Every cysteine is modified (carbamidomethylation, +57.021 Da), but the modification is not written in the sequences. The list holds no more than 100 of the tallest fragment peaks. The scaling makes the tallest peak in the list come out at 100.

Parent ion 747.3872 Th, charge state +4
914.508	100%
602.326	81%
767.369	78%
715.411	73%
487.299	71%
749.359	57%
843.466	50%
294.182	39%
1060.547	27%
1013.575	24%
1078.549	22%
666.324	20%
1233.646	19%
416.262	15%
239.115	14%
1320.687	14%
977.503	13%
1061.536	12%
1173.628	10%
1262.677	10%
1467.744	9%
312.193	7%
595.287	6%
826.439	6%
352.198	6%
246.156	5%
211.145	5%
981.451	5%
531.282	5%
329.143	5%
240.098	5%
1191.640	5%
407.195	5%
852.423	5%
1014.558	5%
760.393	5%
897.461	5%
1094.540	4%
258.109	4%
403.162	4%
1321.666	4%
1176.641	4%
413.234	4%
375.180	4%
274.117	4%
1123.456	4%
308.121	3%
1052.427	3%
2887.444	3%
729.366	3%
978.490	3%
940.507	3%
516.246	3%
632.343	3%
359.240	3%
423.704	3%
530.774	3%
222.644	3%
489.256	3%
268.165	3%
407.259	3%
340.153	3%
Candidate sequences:
1) THLQDATPLTLAQEFSGYVAQLDAGIAR, almost certain
PTMs: none
Formula: C132H208N36O43
Error: +0.0 ppm
Matched intensity: 92%
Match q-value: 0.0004
Source protein: fumarate hydratase (BJF96_g5367, A0A2J8D115)
Protein positions: 231-258
Precursor neutral mass: 2985.520 Da
Explained peaks:
211.15,internal PL
239.12,b2
240.10,internal QE-H2O
246.16,y2
258.11,internal QE
294.18,internal TPL-H2O
312.19,internal TPL
329.14,internal AQE
352.20,b3
359.24,y3
375.18,b7-H2O^2
407.20,internal SGYV
413.23,y8-H2O^2
416.26,y4
423.70,b8-H2O^2
487.30,y5
489.26,b9^2
530.77,b10-H2O^2
595.29,b5
602.33,y6
666.32,b6
715.41,y7
749.36,b7-H2O
760.39,b14^2
767.37,b7
826.44,y8-NH3
843.47,y8
914.51,y9
977.50,b9
978.49,b18-H2O^2
1013.58,y10
1060.55,b10-H2O
1061.54,b10-NH3
1078.55,b10
1173.63,b11-H2O
1176.64,y11
1191.64,b11
1233.65,y12
1262.68,b12
1320.69,y13
1467.74,y14

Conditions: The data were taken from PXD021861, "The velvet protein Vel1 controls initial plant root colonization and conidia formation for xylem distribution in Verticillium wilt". The sample originates from Verticillium dahliae JR2. The sample: strain: JR2; material: mycelium; medium: potato dextrose medium; time: 72 h growth; extract: GFP-Trap affinity pull-down. The protein sample was treated with trypsin for digestion. These spectra were measured on Q Exactive HF. Multiply charged fragments may be listed at their singly charged m/z, since the data were charge-deconvoluted.